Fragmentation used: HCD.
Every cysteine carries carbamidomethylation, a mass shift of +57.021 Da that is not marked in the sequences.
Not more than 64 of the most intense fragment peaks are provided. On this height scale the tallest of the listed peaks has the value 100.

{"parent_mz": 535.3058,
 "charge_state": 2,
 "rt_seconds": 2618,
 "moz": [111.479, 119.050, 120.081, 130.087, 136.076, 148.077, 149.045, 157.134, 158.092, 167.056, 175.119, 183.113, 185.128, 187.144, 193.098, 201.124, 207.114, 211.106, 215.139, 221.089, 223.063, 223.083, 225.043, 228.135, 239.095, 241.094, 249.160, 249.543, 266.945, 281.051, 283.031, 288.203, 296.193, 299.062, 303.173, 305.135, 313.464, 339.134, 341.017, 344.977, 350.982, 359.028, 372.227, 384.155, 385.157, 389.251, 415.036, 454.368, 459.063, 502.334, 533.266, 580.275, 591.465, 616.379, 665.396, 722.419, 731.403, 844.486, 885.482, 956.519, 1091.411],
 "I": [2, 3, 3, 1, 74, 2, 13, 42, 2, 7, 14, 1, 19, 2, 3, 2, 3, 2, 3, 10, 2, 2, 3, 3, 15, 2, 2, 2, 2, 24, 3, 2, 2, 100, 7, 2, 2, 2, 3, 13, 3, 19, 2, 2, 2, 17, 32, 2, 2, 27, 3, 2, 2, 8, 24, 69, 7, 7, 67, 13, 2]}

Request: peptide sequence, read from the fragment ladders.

The precursor is at m/z 535.3058, its charge is 2+, and its neutral mass is 1068.597 Da.

Starting from water plus a proton (19.018), the y series reads from the C-terminus:
y1 175.119: +156.101 = R
y2 288.203: +113.084 = L/I
y3 389.251: +101.048 = T
y4 502.334: +113.083 = L/I
y5 665.396: +163.062 = Y
y6 722.419: +57.023 = G
y7 885.482: +163.063 = Y
y8 956.519: +71.037 = A
Interval from the last y ion to the full peptide (MH+): 113.09 = L/I

The matching peptide is LAYGYLTLR; 1068.597 Da is its calculated mass. Note that the steps do not separate L from I.

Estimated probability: 99%
Explained peaks: 136.076 (Imm-Y), 722.419 (y6), 885.482 (y7), 157.134 (a2), 502.334 (y4), 665.396 (y5), 185.128 (b2), 389.251 (y3), 175.119 (y1), 956.519 (y8), 215.139 (internal-LT), 288.203 (y2), 187.144 (internal-LT-CO), 372.227 (y3-NH3), 384.155 (internal-YGY), 158.092 (y1-NH3)